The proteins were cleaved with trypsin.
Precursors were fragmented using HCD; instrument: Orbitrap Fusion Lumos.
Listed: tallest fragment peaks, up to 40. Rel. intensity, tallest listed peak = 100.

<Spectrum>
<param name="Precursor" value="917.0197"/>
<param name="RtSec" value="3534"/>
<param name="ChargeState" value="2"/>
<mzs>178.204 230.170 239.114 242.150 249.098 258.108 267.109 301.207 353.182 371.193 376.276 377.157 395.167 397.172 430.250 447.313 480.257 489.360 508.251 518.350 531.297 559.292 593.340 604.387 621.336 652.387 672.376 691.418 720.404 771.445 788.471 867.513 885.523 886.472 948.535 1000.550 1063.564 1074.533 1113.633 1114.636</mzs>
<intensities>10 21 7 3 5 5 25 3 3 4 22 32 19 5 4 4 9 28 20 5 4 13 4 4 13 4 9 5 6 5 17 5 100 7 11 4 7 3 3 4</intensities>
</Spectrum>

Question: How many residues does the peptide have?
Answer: Peptide length = 14 residues.

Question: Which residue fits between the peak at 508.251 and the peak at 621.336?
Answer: The residue matching the gap of 113.085 is leucine or isoleucine (L/I), residue mass 113.084.

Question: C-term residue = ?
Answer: Lysine (K).

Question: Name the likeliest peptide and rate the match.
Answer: HEQILVLDPPSDLK(+229.16)
How sure: near certain, 99%

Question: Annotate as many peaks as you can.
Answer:
* 885.523 = y6
* 377.157 = b3-H2O
* 489.360 = y2
* 267.109 = b2
* 376.276 = y1
* 230.170 = intact tag
* 508.251 = b4
* 395.167 = b3
* 788.471 = y5
* 621.336 = b5
* 480.257 = a4
* 239.114 = a2
* 720.404 = b6
* 771.445 = y5-NH3
* 249.098 = b2-H2O
* 397.172 = internal-DPPS
* 691.418 = y4
* 258.108 = internal-EQ
* 867.513 = y6-H2O
* 371.193 = internal-EQI
* 1000.550 = y7
* 593.340 = a5
* 604.387 = y3
* 1114.636 = y8 iso1
* 242.150 = internal-QI
* 1113.633 = y8
* 353.182 = internal-EQI-H2O

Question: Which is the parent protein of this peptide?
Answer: Vesicle-associated membrane protein-associated protein A (Vapa, Q9WV55), residues 11 to 24.

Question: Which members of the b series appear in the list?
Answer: b2, b3, b4, b5 and b6.